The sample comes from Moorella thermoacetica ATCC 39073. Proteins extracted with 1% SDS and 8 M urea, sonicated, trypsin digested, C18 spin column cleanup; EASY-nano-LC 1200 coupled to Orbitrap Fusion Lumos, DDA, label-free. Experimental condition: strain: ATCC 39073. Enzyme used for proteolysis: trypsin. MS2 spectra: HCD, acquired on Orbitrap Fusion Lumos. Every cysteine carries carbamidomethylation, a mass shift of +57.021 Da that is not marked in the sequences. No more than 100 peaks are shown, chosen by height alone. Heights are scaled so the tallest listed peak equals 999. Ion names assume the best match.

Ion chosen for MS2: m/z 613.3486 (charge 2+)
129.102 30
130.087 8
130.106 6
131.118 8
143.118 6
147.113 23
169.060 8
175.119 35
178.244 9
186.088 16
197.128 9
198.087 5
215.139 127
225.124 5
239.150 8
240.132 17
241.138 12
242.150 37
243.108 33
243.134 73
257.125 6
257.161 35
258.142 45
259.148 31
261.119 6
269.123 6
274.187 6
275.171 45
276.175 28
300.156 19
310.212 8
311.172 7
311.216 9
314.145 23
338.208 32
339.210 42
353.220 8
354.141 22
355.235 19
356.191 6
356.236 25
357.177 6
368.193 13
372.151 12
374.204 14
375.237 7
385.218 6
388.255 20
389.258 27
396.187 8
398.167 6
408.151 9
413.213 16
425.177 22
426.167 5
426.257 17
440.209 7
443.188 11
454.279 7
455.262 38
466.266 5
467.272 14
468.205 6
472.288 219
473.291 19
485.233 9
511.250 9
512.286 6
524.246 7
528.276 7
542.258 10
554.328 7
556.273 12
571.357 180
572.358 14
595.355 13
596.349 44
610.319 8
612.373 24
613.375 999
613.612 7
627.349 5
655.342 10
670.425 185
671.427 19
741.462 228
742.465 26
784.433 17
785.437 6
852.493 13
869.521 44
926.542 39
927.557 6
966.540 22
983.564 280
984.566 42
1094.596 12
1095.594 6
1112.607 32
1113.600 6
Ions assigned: 175.119 [y(1)], 186.088 [int. GQ], 197.128 [int. VP], 215.139 [a(2)], 225.124 [b(2)-H2O], 243.108 [int. GGQ], 243.134 [b(2)], 257.125 [int. GQA], 257.161 [y(2)-NH3], 274.187 [y(2)], 300.156 [b(3)], 314.145 [int. GGQA], 356.191 [int. GQAV], 357.177 [b(4)], 372.151 [int. EGGQ], 375.237 [y(3)], 426.257 [y(8)-H2O++], 454.279 [y(4)-H2O], 455.262 [y(4)-NH3], 468.205 [b(5)-NH3], 472.288 [y(4)], 473.291 [y(4) isotope], 485.233 [b(5)], 528.276 [a(6)], 554.328 [y(5)-NH3], 556.273 [b(6)], 571.357 [y(5)], 572.358 [y(5) isotope], 627.349 [a(7)], 655.342 [b(7)], 670.425 [y(6)], 671.427 [y(6) isotope], 741.462 [y(7)], 742.465 [y(7) isotope], 852.493 [y(8)-NH3], 869.521 [y(8)], 926.542 [y(9)], 966.540 [y(10)-NH3], 983.564 [y(10)], 984.566 [y(10) isotope], 1094.596 [y(11)-H2O], 1095.594 [y(11)-H2O isotope], 1112.607 [y(11)]
Putative IDs:
* LEGGQAVVPTVR	0.99
Modified residues: none; Formula: C53H92N16O17; Precursor mass error: +0.0 ppm; Backbone bonds with an ion: 11 of 11; Species: Moorella thermoacetica; Order not shown by the fragments: none